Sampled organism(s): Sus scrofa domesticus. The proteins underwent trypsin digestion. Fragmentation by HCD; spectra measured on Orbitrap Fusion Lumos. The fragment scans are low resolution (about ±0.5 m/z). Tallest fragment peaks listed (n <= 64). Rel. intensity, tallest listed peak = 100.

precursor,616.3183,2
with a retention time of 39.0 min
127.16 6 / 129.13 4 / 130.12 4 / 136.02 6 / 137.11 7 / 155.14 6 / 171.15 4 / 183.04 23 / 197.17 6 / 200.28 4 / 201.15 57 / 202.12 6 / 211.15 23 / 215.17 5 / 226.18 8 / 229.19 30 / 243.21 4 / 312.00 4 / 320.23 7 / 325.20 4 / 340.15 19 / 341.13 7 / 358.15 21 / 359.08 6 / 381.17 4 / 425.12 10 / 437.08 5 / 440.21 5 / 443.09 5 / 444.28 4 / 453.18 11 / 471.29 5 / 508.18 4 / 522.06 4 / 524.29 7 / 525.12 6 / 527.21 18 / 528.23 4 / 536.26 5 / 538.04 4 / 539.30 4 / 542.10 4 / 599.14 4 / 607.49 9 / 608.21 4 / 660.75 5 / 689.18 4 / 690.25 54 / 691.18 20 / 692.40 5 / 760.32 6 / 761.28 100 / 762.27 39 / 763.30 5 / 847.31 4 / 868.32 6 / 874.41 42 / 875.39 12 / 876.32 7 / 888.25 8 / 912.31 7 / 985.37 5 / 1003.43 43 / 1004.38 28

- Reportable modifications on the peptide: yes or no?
  Yes, it is modified: a heavy SILAC label on K11.

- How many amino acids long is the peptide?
  11 amino acid residues.

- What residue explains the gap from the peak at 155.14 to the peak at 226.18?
  A gap of 71.04 fits alanine (A), residue mass 71.04.

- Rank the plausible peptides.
  * EVEIAYSDVAK[Label:13C(6)15N(2)] - confident

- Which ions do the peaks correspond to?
  y(7) = 761.28, a(2) = 201.15, y(6) = 690.25, y(9) = 1003.43, y(8) = 874.41, y(7) iso1 = 762.27, b(2) = 229.19, y(9) iso1 = 1004.38, b(2)-H2O = 211.15, b(3) = 358.15, y(6) iso1 = 691.18, b(3)-H2O = 340.15, y(5) = 527.21, y(8) iso1 = 875.39, b(4)-H2O = 453.18, p-H2O²⁺ = 607.49, y(2) = 226.18, y(1)-H2O = 137.11, b(5)-H2O = 524.29, imm. Y = 136.02, y(1) = 155.14, b(3) iso1 = 359.08, y(4) = 440.21, y(9)-H2O = 985.37, a(4) = 443.09, b(4) = 471.29, y(7)²⁺ = 381.17, y(3) = 325.20, y(5) iso1 = 528.23

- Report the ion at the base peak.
  The m/z 761.28 peak is y(7), meaning the last 7 residues (AYSDVAK), charge 1+.